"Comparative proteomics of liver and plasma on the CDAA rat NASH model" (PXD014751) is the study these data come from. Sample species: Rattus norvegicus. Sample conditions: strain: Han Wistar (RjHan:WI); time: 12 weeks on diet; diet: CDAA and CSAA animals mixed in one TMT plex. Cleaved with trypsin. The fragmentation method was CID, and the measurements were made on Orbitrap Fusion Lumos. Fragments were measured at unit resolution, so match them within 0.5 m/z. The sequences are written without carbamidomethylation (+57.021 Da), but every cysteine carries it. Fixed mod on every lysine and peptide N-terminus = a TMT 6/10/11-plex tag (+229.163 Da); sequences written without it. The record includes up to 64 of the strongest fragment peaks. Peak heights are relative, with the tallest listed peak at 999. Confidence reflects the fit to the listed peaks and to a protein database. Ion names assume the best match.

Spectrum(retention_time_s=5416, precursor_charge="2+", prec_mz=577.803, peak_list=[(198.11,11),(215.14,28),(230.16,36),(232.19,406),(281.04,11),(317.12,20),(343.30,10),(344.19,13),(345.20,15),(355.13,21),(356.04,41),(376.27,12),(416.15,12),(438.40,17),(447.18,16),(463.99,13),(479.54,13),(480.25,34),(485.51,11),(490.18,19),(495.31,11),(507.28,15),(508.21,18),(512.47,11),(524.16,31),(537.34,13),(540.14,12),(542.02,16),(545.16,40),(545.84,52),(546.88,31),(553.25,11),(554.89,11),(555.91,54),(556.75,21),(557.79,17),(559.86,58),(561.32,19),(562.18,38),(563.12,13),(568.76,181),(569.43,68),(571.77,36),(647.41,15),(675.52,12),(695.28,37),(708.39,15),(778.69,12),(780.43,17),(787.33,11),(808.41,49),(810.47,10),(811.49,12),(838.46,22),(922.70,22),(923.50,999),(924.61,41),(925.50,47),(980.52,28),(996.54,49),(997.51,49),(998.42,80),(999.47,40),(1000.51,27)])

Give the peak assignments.
232.19 y2 | 838.46 y7 | 317.12 b1 | 480.25 b2 | 695.28 b4 | 808.41 b5 | 923.50 b6 | 980.52 b7 | 215.14 y2-17 | 568.76 precursor-18^2+ | 924.61 b6 13C

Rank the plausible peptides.
SYTNLDGR
Confidence: 98%
Other contenders: none

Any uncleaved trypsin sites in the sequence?
No missed sites.

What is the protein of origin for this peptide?
5-hydroxyisourate hydrolase (RGD1309350_predicted, A6HXK1), residues 85 to 92 (not unique: other genes encoding it, 1).